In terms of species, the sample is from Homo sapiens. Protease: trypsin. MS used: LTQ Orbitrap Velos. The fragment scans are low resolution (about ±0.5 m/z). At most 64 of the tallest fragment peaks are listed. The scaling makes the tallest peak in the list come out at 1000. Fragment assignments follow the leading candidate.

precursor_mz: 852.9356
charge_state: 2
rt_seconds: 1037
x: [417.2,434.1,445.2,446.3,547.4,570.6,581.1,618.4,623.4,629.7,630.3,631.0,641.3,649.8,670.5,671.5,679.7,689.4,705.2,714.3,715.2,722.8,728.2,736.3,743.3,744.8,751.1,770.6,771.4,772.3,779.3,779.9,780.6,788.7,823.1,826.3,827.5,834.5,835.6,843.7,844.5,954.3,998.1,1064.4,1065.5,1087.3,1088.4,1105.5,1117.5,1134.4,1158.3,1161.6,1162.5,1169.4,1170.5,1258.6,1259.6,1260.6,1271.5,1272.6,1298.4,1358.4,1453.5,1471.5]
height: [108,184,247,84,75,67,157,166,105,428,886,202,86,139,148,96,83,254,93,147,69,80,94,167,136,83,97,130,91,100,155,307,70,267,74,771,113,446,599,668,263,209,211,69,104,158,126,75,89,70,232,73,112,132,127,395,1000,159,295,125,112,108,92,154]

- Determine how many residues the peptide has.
  15 residues in total.

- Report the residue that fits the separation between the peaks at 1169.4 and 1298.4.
  The observed gap, 129.0, agrees with the residue mass of glutamate (E), 129.0.

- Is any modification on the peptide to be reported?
  No modification to report.

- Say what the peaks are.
  434.1 y4+; 547.4 y5+; 618.4 y6+; 689.4 y7+; 826.3 y8+; 954.3 y9+; 1169.4 y11+; 1298.4 y12+; 649.8 y12++; 714.3 y13++; 751.1 b6+; 1087.3 b9+; 1158.3 b10+; 1271.5 b11+; 1358.4 b12+; 1471.5 b13+; 779.9 b14++; 417.2 y4-NH3+; 1064.4 y10-H2O+; 1065.5 y10-NH3+; 1453.5 b13-H2O+; 843.7 p-H2O++; 1088.4 b9+ M+1; 1272.6 b11+ M+1

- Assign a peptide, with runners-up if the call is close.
  YNEESQKHAALSLSK (99%)

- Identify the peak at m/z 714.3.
  You are looking at y13++ at m/z 714.3, which corresponds to the last 13 residues (EESQKHAALSLSK), charge 2+.

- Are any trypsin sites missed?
  Yes; the enzyme missed 1, after K7.